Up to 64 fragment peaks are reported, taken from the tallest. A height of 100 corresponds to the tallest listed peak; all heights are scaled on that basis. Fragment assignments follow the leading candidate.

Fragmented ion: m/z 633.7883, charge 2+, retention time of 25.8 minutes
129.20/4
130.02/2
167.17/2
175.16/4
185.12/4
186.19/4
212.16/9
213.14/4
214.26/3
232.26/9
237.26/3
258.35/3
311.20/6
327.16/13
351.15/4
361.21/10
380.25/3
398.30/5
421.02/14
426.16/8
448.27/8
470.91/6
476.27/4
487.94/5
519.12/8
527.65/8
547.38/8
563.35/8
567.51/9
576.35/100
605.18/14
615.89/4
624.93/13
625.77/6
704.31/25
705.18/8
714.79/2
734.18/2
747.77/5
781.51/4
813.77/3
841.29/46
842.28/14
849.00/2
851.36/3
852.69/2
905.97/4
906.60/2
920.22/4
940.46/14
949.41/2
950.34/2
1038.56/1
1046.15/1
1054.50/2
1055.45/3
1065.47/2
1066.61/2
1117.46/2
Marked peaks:
mz,ion
175.16,y1+ +R
232.26,y2+ +G
361.21,y3+ +E
476.27,y4+ +D
605.18,y5+ +E
704.31,y6+ +V
841.29,y7+ +H
421.02,y7++
940.46,y8+ +V
470.91,y8++
1054.50,y9+ +N
576.35,y10++ +P
213.14,b2+ +DP
327.16,b3+ +N
426.16,b4+ +V
563.35,b5+ +H
567.51,y10-H2O++
185.12,a2+
398.30,a4+
624.93,parent-H2O++
705.18,y6+ isotope
842.28,y7+ isotope
ID: DPNVHVEDEGR
How sure: 0.99
PTMs: none | Calculated mass: 1265.5636 Da | Precursor error: -1.3 ppm | Intensity explained: 71% | Backbone bonds with an ion: 10 of 10 | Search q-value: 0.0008 | From protein: Lectin, mannose-binding 2-like b (lman2lb, Q08C89) | Residues: 305-315 | Species: Danio rerio | Precursor neutral mass: 1265.562 Da

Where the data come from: The origin of the sample is Danio rerio. Embryos dissociated with collagenase I; exosomes isolated from supernatant by ultracentrifugation; GFP-trap enrichment; nanoLC C18 100 min gradient on Orbitrap Fusion, HCD with ion trap MS2. Sample details: material: extracellular vesicles. Proteins were proteolysed with trypsin. Tandem mass spectra were obtained on LTQ Orbitrap by means of HCD fragmentation. Fragment masses are of low resolution, good to about 0.5 m/z.